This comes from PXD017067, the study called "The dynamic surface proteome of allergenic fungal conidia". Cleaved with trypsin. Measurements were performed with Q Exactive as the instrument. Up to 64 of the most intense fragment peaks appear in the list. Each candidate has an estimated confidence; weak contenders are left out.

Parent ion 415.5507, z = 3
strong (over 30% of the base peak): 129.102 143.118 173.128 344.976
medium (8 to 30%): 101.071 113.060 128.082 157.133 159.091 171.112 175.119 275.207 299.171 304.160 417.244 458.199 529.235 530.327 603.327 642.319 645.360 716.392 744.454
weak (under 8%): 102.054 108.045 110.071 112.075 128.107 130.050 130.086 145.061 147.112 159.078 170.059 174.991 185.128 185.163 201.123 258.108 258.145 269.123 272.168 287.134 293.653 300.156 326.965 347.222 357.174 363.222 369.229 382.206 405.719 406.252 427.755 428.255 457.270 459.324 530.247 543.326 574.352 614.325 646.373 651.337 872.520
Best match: GRDEALWIER - firm, 99%
Modified residues: none | Molecular formula: C54H85N17O17 | Precursor error: -0.5 ppm | Share of listed intensity explained: 22% | Bond coverage: 6 of 9 | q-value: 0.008 | Neutral mass: 1243.630 Da | Residues whose order the peaks leave open: G1-E4
Assignments: y1 at 175.12, y3 at 417.24, imm(W) at 159.09, y4 at 603.33, b5 at 529.24, y2 at 304.16, b4 at 458.20, b6 at 642.32, a6 at 614.33, y2-NH3 at 287.13, y4-NH3^2 at 293.65, imm(E) at 102.05